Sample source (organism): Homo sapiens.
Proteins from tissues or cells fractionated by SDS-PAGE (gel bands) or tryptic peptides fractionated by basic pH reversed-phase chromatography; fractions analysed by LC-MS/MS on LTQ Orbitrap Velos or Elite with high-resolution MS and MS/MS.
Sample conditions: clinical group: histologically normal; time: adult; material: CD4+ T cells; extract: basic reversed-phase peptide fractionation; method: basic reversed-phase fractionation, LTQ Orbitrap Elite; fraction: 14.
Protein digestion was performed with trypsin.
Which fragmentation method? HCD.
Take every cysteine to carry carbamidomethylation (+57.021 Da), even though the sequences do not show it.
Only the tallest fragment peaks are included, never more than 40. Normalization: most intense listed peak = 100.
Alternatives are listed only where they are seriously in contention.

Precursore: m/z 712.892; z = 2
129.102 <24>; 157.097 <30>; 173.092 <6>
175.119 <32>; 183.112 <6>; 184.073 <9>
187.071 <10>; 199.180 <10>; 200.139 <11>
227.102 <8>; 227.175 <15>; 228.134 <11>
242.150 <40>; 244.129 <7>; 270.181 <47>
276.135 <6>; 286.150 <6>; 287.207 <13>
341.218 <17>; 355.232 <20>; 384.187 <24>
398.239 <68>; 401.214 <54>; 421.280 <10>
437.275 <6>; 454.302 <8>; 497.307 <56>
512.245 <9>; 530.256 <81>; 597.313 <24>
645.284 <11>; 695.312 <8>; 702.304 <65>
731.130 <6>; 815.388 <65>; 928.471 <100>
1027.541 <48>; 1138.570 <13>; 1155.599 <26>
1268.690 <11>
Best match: (carb)-LIQVLIGDEPER 99%
Monoisotopic mass: 1423.7671 Da | Explained intensity: 87% | Cleavages seen: 10 of 11 | From protein: Protein HGH1 homolog (HGH1, Q9BTY7) | Protein's organism: Homo sapiens
Peak annotations: [(129.102, "a1"), (157.097, "b1"), (175.119, "y1"), (199.180, "internal LI-CO"), (200.139, "internal QV-CO"), (227.102, "internal EP"), (227.175, "internal LI"), (228.134, "internal QV"), (242.150, "internal IQ"), (270.181, "b2"), (286.150, "y2-H2O"), (341.218, "internal IQV"), (384.187, "y3-NH3"), (398.239, "b3"), (401.214, "y3"), (454.302, "internal IQVL"), (497.307, "b4"), (512.245, "y4-H2O"), (530.256, "y4"), (645.284, "y5"), (702.304, "y6"), (815.388, "y7"), (928.471, "y8"), (1027.541, "y9"), (1138.570, "y10-NH3"), (1155.599, "y10"), (1268.690, "y11")]